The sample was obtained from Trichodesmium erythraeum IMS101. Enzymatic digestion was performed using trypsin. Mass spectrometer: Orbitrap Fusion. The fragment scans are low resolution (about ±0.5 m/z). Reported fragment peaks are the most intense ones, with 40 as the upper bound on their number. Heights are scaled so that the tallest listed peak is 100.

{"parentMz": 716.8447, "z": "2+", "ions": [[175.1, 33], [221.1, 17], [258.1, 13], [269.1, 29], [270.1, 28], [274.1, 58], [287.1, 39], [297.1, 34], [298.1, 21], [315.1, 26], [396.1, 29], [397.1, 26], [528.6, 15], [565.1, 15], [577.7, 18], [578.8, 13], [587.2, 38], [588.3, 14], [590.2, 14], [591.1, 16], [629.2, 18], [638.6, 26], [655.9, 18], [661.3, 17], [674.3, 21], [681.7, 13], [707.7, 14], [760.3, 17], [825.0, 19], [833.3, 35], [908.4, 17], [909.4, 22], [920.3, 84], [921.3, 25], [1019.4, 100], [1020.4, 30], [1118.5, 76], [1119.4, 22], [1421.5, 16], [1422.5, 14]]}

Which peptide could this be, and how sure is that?
1. QWVVSNENSDVR - 99%

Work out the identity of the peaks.
- y1, 175.1
- y2, 274.1
- a2, 287.1
- b2-H2O, 297.1
- b2, 315.1
- b3-H2O, 396.1
- y5, 590.2
- precursor-H2O²⁺, 707.7
- y7, 833.3
- y8, 920.3
- y8 isotope, 921.3
- y9, 1019.4
- y9 isotope, 1020.4
- y10, 1118.5
- y10 isotope, 1119.4